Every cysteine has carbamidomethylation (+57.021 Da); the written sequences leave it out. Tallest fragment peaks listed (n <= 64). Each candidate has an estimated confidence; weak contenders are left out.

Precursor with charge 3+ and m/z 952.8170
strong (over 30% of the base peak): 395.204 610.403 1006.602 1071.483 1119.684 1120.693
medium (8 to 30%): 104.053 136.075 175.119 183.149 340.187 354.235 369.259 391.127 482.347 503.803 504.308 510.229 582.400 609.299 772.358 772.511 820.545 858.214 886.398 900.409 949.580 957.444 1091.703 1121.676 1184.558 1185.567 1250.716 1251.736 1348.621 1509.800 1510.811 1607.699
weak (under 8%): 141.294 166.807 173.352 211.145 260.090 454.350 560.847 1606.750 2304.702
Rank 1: RVILQPLEGIMGSDYINANYVDGYR
P(correct): 0.99
Calculated mass: 2855.4276 Da
Precursor error: +0.5 ppm
Explained intensity: 81%
Precursor neutral mass: 2855.429 Da
Order not fixed by the main ion series: R1-I3, G12-D14, G23-Y24
Peak assignments:
| m/z | ion |
|---|---|
| 104.053 | imm M |
| 136.075 | imm Y |
| 175.119 | y1 |
| 183.149 | PL-CO internal |
| 211.145 | PL internal |
| 340.187 | PLE internal |
| 354.235 | b6++ |
| 369.259 | b3 |
| 391.127 | MGSD internal |
| 395.204 | y3 |
| 454.350 | a4 |
| 482.347 | b4 |
| 503.803 | b9++ |
| 510.229 | y4 |
| 609.299 | y5 |
| 610.403 | b5 |
| 772.358 | y6 |
| 820.545 | b7 |
| 886.398 | y7 |
| 949.580 | b8 |
| 957.444 | y8 |
| 1006.602 | b9 |
| 1071.483 | y9 |
| 1119.684 | b10 |
| 1120.693 | b10 M+1 |
| 1184.558 | y10 |
| 1185.567 | y10 M+1 |
| 1250.716 | b11 |
| 1509.800 | b14 |
| 1510.811 | b14 M+1 |

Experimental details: The study's record names Mus musculus and Rattus norvegicus. The sample: genotype: T178B knockdown (shRNA); treatment: affinity purification with anti-PTPRS; method: Q Exactive HF-X, HCD top25. Enzyme used for proteolysis: trypsin.